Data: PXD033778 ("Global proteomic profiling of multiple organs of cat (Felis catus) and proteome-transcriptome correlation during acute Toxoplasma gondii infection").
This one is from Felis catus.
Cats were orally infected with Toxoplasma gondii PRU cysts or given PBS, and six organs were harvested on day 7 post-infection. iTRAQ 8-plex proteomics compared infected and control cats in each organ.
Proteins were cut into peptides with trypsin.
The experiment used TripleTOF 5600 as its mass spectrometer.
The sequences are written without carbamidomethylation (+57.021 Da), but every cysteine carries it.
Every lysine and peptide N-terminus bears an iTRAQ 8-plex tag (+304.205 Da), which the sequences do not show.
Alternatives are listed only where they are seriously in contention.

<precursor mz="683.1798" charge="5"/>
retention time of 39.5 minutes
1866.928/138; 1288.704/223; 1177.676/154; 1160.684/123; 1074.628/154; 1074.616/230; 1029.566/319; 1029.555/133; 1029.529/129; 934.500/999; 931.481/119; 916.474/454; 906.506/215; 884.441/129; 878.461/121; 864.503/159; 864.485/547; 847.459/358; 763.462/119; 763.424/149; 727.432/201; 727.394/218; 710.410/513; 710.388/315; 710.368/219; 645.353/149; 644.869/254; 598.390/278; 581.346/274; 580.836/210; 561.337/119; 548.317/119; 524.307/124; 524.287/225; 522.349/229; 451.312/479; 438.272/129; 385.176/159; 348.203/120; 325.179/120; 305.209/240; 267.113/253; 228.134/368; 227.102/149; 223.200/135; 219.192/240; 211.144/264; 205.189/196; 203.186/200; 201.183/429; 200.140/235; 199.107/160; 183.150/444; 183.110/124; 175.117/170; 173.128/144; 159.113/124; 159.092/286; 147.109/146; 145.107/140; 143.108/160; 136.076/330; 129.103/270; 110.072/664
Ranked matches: {"YIEHSILQPETGPLNLIDPIHEFK": "99%"}
PTMs: only the fixed ones
Molecular formula: C144[13C]14H247N37[15N]2O44
Monoisotopic mass: 3410.8700 Da
Precursor mass error: -2.1 ppm
Intensity explained: 57%
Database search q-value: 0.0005
Protein: SAM domain-containing protein (SAMD9L, A0ABI7WMZ1)
Location: 177-200
Taxon: Felis catus
Residues whose order the peaks leave open: Y1-E3, P9-P13, L14-D18, P19-I20
Assignments: 110.072 [immonium H], 136.076 [immonium Y], 183.150 [int. PL-CO], 199.107 [int. PE-CO], 200.140 [int. LN-CO], 211.144 [int. PL], 227.102 [int. PE], 228.134 [int. LN], 348.203 [int. PIH], 385.176 [int. PETG], 438.272 [int. PLNL], 451.312 [y1], 524.287 [b6 2+], 548.317 [y11 3+], 580.836 [b7 2+], 598.390 [y2], 644.869 [b8 2+], 710.410 [b3], 727.432 [y3], 847.459 [b4], 864.485 [y4], 906.506 [a5], 916.474 [b5-H2O], 934.500 [b5], 1029.566 [b6-H2O], 1074.628 [y6], 1160.684 [b7], 1288.704 [b8]